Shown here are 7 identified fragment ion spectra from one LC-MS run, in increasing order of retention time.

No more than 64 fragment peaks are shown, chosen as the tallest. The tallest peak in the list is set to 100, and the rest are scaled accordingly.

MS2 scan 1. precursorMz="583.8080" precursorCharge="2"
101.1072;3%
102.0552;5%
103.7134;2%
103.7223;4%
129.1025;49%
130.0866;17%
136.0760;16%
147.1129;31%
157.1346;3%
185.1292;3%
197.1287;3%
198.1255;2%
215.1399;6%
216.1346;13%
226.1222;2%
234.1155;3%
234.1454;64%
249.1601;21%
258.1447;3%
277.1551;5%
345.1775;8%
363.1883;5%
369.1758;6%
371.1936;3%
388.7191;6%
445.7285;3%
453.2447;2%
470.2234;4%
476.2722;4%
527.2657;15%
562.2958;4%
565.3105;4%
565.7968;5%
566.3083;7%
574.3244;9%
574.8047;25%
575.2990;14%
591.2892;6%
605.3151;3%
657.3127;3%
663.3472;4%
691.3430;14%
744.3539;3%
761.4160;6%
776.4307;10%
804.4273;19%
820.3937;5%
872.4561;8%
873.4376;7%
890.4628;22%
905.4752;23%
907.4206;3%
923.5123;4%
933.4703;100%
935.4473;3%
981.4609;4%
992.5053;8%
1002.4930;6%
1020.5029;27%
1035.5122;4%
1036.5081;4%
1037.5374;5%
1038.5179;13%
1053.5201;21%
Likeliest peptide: LYERELESK
Estimated confidence: 0.99
Modifications: none
Molecular formula: C51H83N13O18
Monoisotopic mass: 1165.5979 Da
Species: Methanococcus maripaludis
Precursor neutral mass: 1165.601 Da
Fragment annotation:
933.4703 → b7
234.1454 → y2
129.1025 → y1-18
147.1129 → y1
1020.5029 → b8
574.8047 → parent-18^2
905.4752 → a7
890.4628 → y7
1053.5201 → y8
249.1601 → a2
804.4273 → b6
130.0866 → y1-17
136.0760 → immonium Y
527.2657 → y8^2
691.3430 → b5
575.2990 → parent-17^2
216.1346 → y2-18
776.4307 → a6
872.4561 → y7-18
992.5053 → a8
345.1775 → y3-18
873.4376 → y7-17
761.4160 → y6
1002.4930 → b8-18
277.1551 → b2
363.1883 → y3
102.0552 → immonium E
562.2958 → b4
1036.5081 → y8-18 M+1
476.2722 → y4
1035.5122 → y8-18
663.3472 → a5
605.3151 → y5
445.7285 → y7^2
101.1072 → immonium K

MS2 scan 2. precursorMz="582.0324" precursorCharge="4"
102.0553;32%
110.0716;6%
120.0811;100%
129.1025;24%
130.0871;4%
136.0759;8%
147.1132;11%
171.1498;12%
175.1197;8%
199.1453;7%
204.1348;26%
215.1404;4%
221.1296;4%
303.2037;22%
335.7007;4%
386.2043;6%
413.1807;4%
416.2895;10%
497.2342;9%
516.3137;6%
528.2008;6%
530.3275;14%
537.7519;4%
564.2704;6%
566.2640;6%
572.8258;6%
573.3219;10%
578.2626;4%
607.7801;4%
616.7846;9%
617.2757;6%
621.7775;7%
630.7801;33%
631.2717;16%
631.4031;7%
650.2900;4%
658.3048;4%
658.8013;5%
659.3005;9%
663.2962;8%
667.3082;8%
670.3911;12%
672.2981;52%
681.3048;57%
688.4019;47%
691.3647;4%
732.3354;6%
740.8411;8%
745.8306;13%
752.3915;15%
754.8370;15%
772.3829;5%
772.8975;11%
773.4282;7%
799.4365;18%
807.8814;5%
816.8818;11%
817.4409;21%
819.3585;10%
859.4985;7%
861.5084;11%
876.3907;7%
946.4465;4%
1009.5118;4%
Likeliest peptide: TSSHDKYGPTGETFEGTNIVGK
Estimated confidence: 0.99
Modifications: none
Molecular formula: C100H153N27O37
Monoisotopic mass: 2324.0921 Da
Species: Methanococcus maripaludis
Precursor neutral mass: 2324.100 Da
Fragment annotation:
120.0811 → immonium F
681.3048 → b13^2
672.2981 → b13-18^2
688.4019 → y7
630.7801 → b12^2
102.0553 → immonium E
204.1348 → y2
129.1025 → y1-18
303.2037 → y3
817.4409 → y8
799.4365 → y8-18
754.8370 → b14^2
530.3275 → y5
745.8306 → b14-18^2
670.3911 → y7-18
147.1132 → y1
416.2895 → y4
819.3585 → b7
136.0759 → immonium Y
621.7775 → b12-18^2
876.3907 → b8
110.0716 → immonium H
528.2008 → b5
566.2640 → b11^2
386.2043 → GTNI internal
335.7007 → y7-18^2
413.1807 → b4
537.7519 → b10^2
130.0871 → y1-17

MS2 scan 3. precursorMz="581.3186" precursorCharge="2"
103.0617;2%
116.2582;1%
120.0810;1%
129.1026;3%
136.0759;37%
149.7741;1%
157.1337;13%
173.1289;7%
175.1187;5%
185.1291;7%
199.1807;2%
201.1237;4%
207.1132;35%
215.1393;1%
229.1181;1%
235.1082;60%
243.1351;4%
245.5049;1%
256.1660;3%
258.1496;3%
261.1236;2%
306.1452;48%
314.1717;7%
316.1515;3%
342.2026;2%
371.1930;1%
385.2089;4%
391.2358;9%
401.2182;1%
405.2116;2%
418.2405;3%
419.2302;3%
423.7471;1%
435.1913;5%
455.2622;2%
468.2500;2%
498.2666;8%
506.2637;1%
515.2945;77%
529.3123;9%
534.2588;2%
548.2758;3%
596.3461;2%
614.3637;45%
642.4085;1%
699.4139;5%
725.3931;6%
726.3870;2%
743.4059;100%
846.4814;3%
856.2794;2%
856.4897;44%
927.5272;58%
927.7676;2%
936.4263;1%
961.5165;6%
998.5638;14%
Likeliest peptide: YAAIEVPSGVR
Estimated confidence: 0.99
Modifications: none
Molecular formula: C52H84N14O16
Monoisotopic mass: 1160.6190 Da
Species: Methanococcus maripaludis
Precursor neutral mass: 1160.623 Da
Fragment annotation:
743.4059 → y7
515.2945 → y5
235.1082 → b2
927.5272 → y9
306.1452 → b3
614.3637 → y6
856.4897 → y8
136.0759 → immonium Y
207.1132 → a2
998.5638 → y10
157.1337 → AI-28 internal
391.2358 → a4
498.2666 → y5-17
185.1291 → AI internal
314.1717 → AIE internal
725.3931 → y7-18
175.1187 → y1
243.1351 → IE internal
385.2089 → AAIE internal
419.2302 → b4
548.2758 → b5
418.2405 → y4
258.1496 → y5^2
256.1660 → AAI internal
455.2622 → y9-18^2
342.2026 → IEV internal
726.3870 → b7-18
229.1181 → EV internal
215.1393 → IE-28 internal
401.2182 → b4-18
Probably mixed in: SLDFGIPERK, charge 2, m/z 581.32; its peaks: b2 201.1237, b3 316.1515, y4 529.3123, y6 699.4139, y7 846.4814, y8 961.5165

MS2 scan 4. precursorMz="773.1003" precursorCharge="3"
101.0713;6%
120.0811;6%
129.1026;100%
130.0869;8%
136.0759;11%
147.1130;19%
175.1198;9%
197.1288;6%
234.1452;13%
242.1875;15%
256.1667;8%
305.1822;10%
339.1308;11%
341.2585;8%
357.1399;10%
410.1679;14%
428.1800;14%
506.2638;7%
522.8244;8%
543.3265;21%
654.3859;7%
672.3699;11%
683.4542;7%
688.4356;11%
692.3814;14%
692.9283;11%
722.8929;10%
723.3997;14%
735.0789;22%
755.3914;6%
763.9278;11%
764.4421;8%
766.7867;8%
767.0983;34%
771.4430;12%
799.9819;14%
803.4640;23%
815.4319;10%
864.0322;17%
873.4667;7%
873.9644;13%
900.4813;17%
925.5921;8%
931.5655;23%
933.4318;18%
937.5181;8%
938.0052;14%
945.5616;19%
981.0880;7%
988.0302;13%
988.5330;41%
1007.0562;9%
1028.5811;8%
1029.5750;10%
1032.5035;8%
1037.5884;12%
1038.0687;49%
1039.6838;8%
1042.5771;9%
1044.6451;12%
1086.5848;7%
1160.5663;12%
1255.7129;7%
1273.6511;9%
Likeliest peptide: [Gln->pyro-Glu]-QSGTAYKVDVQLLKDGKVVASK
Estimated confidence: 0.99
Modifications: cyclisation to pyroglutamate on the N-terminus
Molecular formula: C103H173N27O33
Monoisotopic mass: 2316.2689 Da
Species: Methanococcus maripaludis
Precursor neutral mass: 2316.279 Da
Fragment annotation:
129.1026 → y1-18
767.0983 → parent-18^3
803.4640 → y8
931.5655 → y9
945.5616 → y17^2
147.1130 → y1
933.4318 → b9
864.0322 → y16^2
242.1875 → LK internal
799.9819 → y15^2
410.1679 → b5-18
428.1800 → b5
234.1452 → y2
1044.6451 → y10
1160.5663 → b11
688.4356 → y7
692.9283 → y13^2
136.0759 → immonium Y
339.1308 → b4-18
357.1399 → b4
815.4319 → b15^2
305.1822 → y3
1273.6511 → b12
1042.5771 → b20^2
1007.0562 → b19^2
522.8244 → y10^2
130.0869 → y1-17
1032.5035 → b10
981.0880 → y18^2
506.2638 → YKVD internal
101.0713 → immonium Q

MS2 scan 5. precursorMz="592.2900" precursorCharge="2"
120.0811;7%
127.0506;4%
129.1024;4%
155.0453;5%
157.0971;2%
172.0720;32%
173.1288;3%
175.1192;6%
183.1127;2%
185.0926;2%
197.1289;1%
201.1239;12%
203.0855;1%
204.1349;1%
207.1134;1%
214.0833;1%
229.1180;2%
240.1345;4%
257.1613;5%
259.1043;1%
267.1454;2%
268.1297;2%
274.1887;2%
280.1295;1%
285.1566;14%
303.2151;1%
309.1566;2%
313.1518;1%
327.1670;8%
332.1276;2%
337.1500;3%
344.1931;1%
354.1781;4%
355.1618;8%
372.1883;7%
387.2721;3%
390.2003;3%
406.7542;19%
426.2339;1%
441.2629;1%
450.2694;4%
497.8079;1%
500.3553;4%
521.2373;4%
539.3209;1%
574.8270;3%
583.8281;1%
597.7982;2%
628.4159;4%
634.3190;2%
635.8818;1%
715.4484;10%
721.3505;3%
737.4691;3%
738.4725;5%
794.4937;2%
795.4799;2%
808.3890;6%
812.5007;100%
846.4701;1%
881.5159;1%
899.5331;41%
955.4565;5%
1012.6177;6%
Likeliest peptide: EVFSSIMGEGK
Estimated confidence: 0.90
Modifications: none
Molecular formula: C51H82N12O18S
Monoisotopic mass: 1182.5591 Da
Species: Methanococcus maripaludis
Precursor neutral mass: 1182.565 Da
Fragment annotation:
201.1239 → a2
372.1883 → y4-18
120.0811 → immonium F
808.3890 → y8
955.4565 → y9
129.1024 → y1-18
521.2373 → y5
721.3505 → y7
390.2003 → y4
309.1566 → y6-17^2
229.1180 → b2
634.3190 → y6
204.1349 → y2
Probably mixed in: GNLSPSQLLVR, charge 2, m/z 592.35; its peaks: b2 172.0720, y1 175.1192, y2 274.1887, b3 285.1566, y3 387.2721, y4 500.3553, y5 628.4159, y6 715.4484, y7 812.5007, y8 899.5331, y9 1012.6177

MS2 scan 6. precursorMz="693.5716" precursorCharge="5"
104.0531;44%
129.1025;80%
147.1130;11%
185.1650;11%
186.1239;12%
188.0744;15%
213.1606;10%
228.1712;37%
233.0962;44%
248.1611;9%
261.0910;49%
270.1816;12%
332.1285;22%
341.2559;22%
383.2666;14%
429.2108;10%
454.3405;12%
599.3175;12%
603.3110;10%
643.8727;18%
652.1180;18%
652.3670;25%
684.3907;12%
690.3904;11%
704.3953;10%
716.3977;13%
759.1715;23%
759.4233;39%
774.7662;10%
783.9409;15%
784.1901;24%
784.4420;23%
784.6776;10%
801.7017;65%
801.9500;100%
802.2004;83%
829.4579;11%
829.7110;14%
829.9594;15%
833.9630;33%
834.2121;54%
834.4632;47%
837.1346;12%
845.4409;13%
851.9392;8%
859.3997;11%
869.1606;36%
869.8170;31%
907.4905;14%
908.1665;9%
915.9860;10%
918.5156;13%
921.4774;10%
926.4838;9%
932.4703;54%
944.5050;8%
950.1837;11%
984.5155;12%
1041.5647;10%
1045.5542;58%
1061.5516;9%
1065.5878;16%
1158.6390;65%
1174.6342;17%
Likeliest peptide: MEAVGKQDPSVIKLHKDSINAHFDILSELTK
Estimated confidence: 0.90
Modifications: none
Molecular formula: C153H251N41O48S
Monoisotopic mass: 3462.8181 Da
Species: Methanococcus maripaludis
Precursor neutral mass: 3462.822 Da
Fragment annotation:
129.1025 → y1-18
261.0910 → b2
233.0962 → a2
104.0531 → immonium M
332.1285 → b3
341.2559 → VIK internal
1065.5878 → y9
907.4905 → y24^3
918.5156 → y8
984.5155 → y17^2
454.3405 → VIKL internal
859.3997 → b8
950.1837 → y25^3
147.1130 → y1
429.2108 → GKQD internal
915.9860 → y16^2
774.7662 → y20^3
248.1611 → y2
851.9392 → y15^2
Probably mixed in: VILDEITVVSGNK, charge 2, m/z 693.90; its peaks: b2 213.1606, y7 704.3953, b7 784.4420, y10 1061.5516, y11 1174.6342

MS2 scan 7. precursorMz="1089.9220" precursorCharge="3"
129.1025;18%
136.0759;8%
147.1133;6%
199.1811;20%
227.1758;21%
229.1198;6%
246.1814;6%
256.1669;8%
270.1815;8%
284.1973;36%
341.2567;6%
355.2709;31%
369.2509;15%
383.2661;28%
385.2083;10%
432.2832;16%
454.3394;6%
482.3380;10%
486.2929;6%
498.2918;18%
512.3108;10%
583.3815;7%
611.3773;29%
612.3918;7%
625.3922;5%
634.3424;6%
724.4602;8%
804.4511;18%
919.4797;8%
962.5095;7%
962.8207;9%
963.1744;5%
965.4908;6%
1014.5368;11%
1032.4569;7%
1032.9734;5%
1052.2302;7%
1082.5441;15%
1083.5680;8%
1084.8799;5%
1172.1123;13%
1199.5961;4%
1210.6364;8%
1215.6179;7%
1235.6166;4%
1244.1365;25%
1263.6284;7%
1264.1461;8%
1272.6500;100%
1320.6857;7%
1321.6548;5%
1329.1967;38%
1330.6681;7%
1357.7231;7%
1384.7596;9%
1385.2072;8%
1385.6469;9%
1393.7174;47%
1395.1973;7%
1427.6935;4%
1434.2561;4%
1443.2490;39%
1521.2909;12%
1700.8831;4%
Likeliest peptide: ILGVVEIGGSGENITKTELFKYDGISDSVVK
Estimated confidence: 0.99
Modifications: none
Molecular formula: C146H239N35O49
Monoisotopic mass: 3266.7286 Da
Species: Methanococcus maripaludis
Precursor neutral mass: 3266.744 Da
Fragment annotation:
1272.6500 → y24^2
1393.7174 → y26^2
1443.2490 → y27^2
1329.1967 → y25^2
284.1973 → b3
355.2709 → a4
611.3773 → b6
383.2661 → b4
1244.1365 → y23^2
227.1758 → b2
199.1811 → a2
804.4511 → y8
129.1025 → y1-18
432.2832 → y4
1082.5441 → y10
369.2509 → LGVV internal
1172.1123 → y21^2
1521.2909 → y29^2
1014.5368 → y29^3
482.3380 → b5
385.2083 → GVVE internal
724.4602 → b7
136.0759 → immonium Y
1385.2072 → y26-17^2
1264.1461 → y24-17^2
270.1815 → LGV internal
1210.6364 → y11
919.4797 → y9
256.1669 → GVV internal
1320.6857 → y25-17^2
583.3815 → a6
1052.2302 → y30^3
1263.6284 → y24-18^2
1215.6179 → y22^2
1357.7231 → y12
229.1198 → VE internal
246.1814 → y2
454.3394 → a5
634.3424 → y6
147.1133 → y1
1235.6166 → y23-17^2
1434.2561 → y27-18^2
1700.8831 → y15

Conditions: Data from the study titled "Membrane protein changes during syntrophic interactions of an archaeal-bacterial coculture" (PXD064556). The study covers Nitratidesulfovibrio vulgaris str. Hildenborough and Methanococcus maripaludis S2. The sample: treatment: monoculture; material: whole cells; medium: CCMA medium, anaerobic, 37 °C; time: stationary phase. Protein cleavage by trypsin. Spectra were acquired by HCD fragmentation; the instrument was Orbitrap Exploris 480.